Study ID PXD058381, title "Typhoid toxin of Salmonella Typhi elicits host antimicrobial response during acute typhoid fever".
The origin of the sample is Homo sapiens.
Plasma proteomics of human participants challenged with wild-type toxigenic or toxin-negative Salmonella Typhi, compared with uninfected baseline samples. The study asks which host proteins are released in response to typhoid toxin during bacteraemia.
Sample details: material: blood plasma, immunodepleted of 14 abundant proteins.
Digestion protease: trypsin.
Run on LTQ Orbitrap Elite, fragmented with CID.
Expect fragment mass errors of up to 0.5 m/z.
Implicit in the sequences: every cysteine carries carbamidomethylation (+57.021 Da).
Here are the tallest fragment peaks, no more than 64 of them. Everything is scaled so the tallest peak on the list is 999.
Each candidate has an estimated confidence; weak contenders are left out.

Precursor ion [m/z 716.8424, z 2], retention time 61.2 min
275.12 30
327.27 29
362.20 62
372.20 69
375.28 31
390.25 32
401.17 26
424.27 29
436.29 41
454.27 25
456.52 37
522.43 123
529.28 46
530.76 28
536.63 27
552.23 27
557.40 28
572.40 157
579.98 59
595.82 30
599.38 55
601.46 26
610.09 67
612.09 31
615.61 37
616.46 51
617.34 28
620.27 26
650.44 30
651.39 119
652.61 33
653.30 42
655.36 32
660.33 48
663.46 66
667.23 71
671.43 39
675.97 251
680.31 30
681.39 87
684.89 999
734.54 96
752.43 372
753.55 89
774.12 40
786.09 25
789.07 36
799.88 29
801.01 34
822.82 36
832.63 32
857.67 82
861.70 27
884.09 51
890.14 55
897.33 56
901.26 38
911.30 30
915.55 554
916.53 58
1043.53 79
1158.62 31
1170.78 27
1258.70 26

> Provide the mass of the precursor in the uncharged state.
With 1.00728 as the proton mass, (m/z − 1.00728) × 2 = 1431.670 Da.

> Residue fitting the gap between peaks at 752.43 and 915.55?
The step is 163.12; tyrosine (Y) has residue mass 163.06 and matches it.

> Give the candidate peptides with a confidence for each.
1. [+27.9949]-VM[+15.9949]DKYTFELSR (prob. 90%)

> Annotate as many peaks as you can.
915.55,y(7)
752.43,y(6)
522.43,y(8)++
651.39,y(5)
734.54,y(6)-H2O
753.55,y(6) iso1
681.39,b(5)
1043.53,y(8)
372.20,b(3)-H2O
663.46,b(5)-H2O
362.20,a(3)
916.53,y(7) iso1
390.25,b(3)
1158.62,y(9)
375.28,y(3)
275.12,b(2)
1258.70,b(10)